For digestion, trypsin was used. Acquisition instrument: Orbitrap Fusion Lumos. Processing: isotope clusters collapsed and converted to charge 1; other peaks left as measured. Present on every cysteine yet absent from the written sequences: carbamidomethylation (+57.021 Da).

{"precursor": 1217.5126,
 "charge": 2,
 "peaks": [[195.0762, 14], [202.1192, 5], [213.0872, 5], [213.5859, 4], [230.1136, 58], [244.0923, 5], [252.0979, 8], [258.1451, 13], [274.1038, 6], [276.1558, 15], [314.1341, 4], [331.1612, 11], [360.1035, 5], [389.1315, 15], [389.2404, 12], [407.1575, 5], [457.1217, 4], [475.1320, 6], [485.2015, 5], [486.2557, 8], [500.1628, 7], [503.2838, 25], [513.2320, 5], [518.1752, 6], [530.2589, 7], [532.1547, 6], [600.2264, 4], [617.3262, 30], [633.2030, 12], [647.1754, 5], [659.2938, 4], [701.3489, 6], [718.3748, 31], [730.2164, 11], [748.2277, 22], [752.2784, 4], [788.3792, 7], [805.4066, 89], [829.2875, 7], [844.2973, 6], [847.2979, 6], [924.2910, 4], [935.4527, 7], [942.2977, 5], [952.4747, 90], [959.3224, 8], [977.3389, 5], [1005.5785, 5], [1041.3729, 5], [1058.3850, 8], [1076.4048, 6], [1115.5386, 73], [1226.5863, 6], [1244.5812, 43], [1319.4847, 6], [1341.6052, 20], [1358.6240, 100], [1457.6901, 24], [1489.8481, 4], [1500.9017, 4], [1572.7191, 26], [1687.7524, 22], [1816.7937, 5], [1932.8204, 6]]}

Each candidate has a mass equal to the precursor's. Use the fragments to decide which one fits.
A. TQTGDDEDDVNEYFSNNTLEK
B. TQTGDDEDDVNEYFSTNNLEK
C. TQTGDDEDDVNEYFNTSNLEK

The answer is TQTGDDEDDVNEYFSTNNLEK, option B.

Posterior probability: 99%
Fragment assignments: y2 (276.16); y3 (389.24); y4 (503.28); y5 (617.33); y6 (718.37); y7 (805.41); y8 (952.47); y9 (1115.54); y10 (1244.58); y11 (1358.62); y12 (1457.69); y13 (1572.72); y14 (1687.75); y15 (1816.79); b2 (230.11); b3 (331.16); b9 (977.34); b10 (1076.40); b12 (1319.48); y2-18 (258.15); y4-17 (486.26); y6-17 (701.35); y7-17 (788.38); y8-17 (935.45); y11-17 (1341.61); b2-17 (213.09); b3-17 (314.13); b5-18 (485.20); b6-18 (600.23); b8-18 (844.30); b9-18 (959.32); b10-18 (1058.39); a2 (202.12); int(NE) (244.09); int(TGD) (274.10); int(DDE) (360.10); int(TGDD) (389.13); int(NEY) (407.16); int(DDED) (475.13)